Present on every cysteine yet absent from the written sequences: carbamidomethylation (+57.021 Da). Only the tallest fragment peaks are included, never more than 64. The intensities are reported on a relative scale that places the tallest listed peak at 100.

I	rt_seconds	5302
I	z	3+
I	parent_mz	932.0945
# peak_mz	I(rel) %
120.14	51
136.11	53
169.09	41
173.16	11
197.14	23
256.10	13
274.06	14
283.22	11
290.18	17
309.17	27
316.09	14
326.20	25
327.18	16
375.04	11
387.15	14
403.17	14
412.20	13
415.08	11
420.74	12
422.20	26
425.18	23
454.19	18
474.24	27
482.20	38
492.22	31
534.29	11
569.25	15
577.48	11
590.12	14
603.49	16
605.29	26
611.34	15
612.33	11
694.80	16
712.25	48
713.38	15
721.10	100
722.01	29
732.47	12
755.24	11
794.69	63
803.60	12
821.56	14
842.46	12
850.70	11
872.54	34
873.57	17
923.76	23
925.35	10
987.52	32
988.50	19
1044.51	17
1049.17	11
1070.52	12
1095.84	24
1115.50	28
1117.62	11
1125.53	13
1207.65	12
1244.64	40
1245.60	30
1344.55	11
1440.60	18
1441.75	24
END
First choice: ISDAFAPGATIYFPVEQDCTEGSYR
Conf.: 0.99
Theoretical neutral mass: 2793.2592 Da
Matched intensity: 54%
Backbone bonds with an ion: 15 of 24
Order taken from the database: I1-D3, P7-I11, P14-V15, S23-R25
Labelled peaks: imm(F) (120.14) | imm(Y) (136.11) | a(2) (173.16) | b(3) (316.09) | b(4) (387.15) | y(3) (425.18) | y(4) (482.20) | b(5) (534.29) | b(6) (605.29) | y(5) (611.34) | y(6) (712.25) | y(6) M+1 (713.38) | y(12)++ (721.10) | y(13)++ (794.69) | y(7) (872.54) | y(7) M+1 (873.57) | y(8) (987.52) | y(8) M+1 (988.50) | b(11) (1044.51) | y(19)++ (1095.84) | y(9) (1115.50) | b(12) (1207.65) | y(10) (1244.64) | y(10) M+1 (1245.60) | y(12) (1440.60)

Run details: The sample was obtained from Methylorubrum extorquens PA1. Conditions of this sample: strain: PA1; material: bacterial cells; setting: in planta (Arabidopsis thaliana phyllosphere). The enzyme used for digestion was trypsin. Spectra from Orbitrap Fusion, fragmentation method HCD. MS2 resolution: low (0.5 m/z tolerance).